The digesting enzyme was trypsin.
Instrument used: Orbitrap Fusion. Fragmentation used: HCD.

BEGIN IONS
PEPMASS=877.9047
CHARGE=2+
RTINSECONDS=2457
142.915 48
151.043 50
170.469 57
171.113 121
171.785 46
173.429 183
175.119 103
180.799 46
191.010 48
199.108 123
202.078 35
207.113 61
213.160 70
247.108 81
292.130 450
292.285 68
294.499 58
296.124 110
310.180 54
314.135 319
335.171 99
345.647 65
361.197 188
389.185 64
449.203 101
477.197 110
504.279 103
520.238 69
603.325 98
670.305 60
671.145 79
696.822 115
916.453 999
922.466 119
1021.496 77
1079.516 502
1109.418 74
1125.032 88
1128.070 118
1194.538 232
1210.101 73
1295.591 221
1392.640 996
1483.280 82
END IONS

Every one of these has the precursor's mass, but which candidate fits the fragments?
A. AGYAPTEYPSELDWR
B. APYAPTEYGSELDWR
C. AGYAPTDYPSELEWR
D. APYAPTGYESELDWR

AGYAPTDYPSELEWR, listed as C.

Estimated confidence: firm
Marked peaks: 171.113 [internal PT-CO] | 175.119 [y_1] | 199.108 [internal PT] | 292.130 [b_3] | 296.124 [internal PTD-H2O] | 314.135 [internal PTD] | 361.197 [y_2] | 389.185 [internal GYAP] | 477.197 [internal PTDY] | 603.325 [y_4] | 696.822 [y_11++] | 916.453 [y_7] | 1079.516 [y_8] | 1194.538 [y_9] | 1295.591 [y_10] | 1392.640 [y_11]